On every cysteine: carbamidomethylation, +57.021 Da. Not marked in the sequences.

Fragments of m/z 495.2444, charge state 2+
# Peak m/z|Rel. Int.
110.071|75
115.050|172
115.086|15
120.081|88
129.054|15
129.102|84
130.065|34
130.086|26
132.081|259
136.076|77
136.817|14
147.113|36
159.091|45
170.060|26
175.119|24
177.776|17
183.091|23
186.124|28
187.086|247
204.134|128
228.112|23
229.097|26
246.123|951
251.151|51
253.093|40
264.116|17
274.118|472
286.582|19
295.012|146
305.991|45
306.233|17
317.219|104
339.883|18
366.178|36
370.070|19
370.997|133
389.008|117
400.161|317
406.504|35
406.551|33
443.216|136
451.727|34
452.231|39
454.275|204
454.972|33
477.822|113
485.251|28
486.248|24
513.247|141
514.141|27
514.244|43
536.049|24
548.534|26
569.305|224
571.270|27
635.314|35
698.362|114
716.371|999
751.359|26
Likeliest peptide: SWFN[Deamidated]HLGK (0.99)
Modifications: deamidation on N4; Formula: C47H64N12O12; Calculated mass: 988.4767 Da; Error: -2.4 ppm; From protein: Polypeptide N-acetylgalactosaminyltransferase 16 (GALNT16, Q8N428); Residues: 302-309; Organism: Homo sapiens
Marked peaks: 110.071 = Imm-H; 120.081 = Imm-F; 129.102 = y(1)-H2O; 130.086 = y(1)-NH3; 147.113 = y(1); 159.091 = Imm-W; 186.124 = y(2)-H2O; 204.134 = y(2); 246.123 = a(2); 251.151 = int. HL; 253.093 = int. N[Deamidated]H; 274.118 = b(2); 317.219 = y(3); 366.178 = int. N[Deamidated]HL; 400.161 = int. FN[Deamidated]H; 443.216 = y(7)-NH3²⁺; 451.727 = y(7)²⁺; 452.231 = y(7)²⁺ M+1; 454.275 = y(4); 513.247 = int. FN[Deamidated]HL; 569.305 = y(5); 716.371 = y(6)

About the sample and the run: Sample source (organism): Homo sapiens. Digestion was done with trypsin. Fragmentation technique: HCD.